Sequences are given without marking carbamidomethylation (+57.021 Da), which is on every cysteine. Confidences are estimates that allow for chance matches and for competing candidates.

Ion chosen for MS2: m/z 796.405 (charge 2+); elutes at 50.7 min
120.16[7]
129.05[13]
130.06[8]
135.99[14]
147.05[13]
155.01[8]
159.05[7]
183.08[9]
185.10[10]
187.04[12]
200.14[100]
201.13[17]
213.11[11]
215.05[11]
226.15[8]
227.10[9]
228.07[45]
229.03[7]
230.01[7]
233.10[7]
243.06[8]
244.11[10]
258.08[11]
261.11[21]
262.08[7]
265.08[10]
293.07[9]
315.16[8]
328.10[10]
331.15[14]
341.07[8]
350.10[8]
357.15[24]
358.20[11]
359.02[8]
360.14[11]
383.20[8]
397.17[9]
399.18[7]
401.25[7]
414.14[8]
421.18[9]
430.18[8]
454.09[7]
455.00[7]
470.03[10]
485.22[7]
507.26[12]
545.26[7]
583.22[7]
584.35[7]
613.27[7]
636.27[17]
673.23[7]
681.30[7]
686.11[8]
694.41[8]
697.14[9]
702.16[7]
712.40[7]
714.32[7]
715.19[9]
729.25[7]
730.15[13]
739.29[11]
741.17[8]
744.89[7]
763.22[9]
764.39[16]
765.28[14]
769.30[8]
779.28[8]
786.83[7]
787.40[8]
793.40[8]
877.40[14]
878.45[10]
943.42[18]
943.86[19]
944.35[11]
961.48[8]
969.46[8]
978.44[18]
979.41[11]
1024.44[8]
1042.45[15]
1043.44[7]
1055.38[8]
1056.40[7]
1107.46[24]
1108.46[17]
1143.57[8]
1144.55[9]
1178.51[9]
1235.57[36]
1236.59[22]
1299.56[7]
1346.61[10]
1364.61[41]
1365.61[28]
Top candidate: NIEGAETLQEFVNK
Chance of being right: 0.99
Monoisotopic mass: 1590.7890 Da
Intensity explained: 49%
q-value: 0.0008
Neutral mass: 1590.795 Da
Fragment assignments: a2 200.14, b2 228.07, y12 1364.61, y11 1235.57, y12 13C 1365.61, b3 357.15, y9 1107.46, y11 13C 1236.59, y2 261.11, y8 978.44, y9 13C 1108.46, y5 636.27, y6 764.39, y7 877.40, y1-H2O 129.05, y1 147.05, y4 507.26, y8 13C 979.41, y13 2+ 739.29, y3 360.14, y2-NH3 244.11, y12-H2O 1346.61, y10 1178.51, b7 715.19, b4-NH3 397.17, b4 414.14, precursor-H2O 2+ 787.40, y8-NH3 961.48, y2-H2O 243.06, y9-H2O 2+ 545.26, immonium F 120.16, b5 485.22

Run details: Recorded for this sample: organism: marine plankton community; material: filtered near-surface seawater particles. The sample was digested using trypsin. Acquired on Orbitrap Fusion. Low-resolution MS/MS; allow 0.5 m/z on fragment masses.